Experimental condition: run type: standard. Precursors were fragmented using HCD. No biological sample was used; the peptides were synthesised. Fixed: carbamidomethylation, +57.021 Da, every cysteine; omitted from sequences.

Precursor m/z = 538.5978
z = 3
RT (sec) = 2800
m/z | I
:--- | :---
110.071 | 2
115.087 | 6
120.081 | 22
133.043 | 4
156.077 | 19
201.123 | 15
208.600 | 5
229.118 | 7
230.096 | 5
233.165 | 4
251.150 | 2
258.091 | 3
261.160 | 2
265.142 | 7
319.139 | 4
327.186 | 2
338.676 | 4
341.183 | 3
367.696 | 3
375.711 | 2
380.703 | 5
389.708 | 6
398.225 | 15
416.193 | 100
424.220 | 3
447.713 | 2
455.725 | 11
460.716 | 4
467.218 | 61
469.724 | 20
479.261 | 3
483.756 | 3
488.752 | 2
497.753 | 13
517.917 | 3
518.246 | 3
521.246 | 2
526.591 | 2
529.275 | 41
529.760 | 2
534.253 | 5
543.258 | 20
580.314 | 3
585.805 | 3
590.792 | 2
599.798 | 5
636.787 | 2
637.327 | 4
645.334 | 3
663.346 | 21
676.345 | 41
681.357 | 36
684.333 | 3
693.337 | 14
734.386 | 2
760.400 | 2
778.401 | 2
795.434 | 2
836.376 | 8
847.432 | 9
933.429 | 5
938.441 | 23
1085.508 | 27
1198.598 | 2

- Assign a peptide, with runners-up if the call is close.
  DLLHTTPCFIPYH
Match probability: 99%
Could also be: none found

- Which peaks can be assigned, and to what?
  y3 at 416.19; y7++ at 467.22; y5 at 676.35; y4 at 529.28; b6 at 681.36; b9 at 1085.51; b8 at 938.44; imm F at 120.08; b6-H2O at 663.35; b8++ at 469.72; b9++ at 543.26; y1 at 156.08; a2 at 201.12; y11++ at 693.34; y6 at 836.38; b2 at 229.12; y4++ at 265.14; b7++ at 389.71; b9-H2O++ at 534.25; b10++ at 599.80; b7-H2O++ at 380.70; int PC-CO at 230.10; y3++ at 208.60; y7 at 933.43; b8-H2O++ at 460.72; y2 at 319.14; imm C(cam) at 133.04; int FI-CO at 233.17; y5++ at 338.68; int PC at 258.09; y11-H2O++ at 684.33; int PCFI at 518.25; b4 at 479.26; b6++ at 341.18; b5 at 580.31; int FI at 261.16; b10-H2O++ at 590.79; b7-H2O at 760.40; b10 at 1198.60; imm H at 110.07; int LH at 251.15

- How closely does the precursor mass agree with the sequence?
  By calculation the m/z is 538.5975, which means an error of +0.5 ppm.

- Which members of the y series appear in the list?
  y1, y2, y3, y4, y5, y6, y7 and y11.

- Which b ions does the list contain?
  b2, b4, b5, b6, b7, b8, b9 and b10.